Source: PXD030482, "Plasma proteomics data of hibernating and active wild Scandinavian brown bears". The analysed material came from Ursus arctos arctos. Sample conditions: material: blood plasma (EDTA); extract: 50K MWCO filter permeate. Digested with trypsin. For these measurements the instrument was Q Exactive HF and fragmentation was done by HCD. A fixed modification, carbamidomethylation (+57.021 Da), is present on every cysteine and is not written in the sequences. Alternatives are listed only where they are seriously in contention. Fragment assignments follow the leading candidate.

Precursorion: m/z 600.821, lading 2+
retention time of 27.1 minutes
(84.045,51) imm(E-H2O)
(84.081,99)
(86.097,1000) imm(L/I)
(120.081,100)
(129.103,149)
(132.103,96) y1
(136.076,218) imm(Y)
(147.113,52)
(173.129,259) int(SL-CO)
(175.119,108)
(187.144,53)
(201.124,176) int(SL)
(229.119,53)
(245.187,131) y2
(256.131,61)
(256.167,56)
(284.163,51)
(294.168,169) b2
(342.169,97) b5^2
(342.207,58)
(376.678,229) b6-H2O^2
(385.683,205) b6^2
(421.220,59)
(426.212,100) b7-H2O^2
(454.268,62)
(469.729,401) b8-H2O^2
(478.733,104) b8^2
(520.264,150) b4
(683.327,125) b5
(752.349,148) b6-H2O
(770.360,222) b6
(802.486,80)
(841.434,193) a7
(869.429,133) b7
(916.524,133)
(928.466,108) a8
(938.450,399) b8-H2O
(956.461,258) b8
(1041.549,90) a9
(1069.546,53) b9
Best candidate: RHPEYSVSLL (99%)
Elemental formula: C54H85N15O16
Calculated monoisotopic mass: 1199.6299 Da
Matched intensity: 81%
Bond coverage: 7 of 9
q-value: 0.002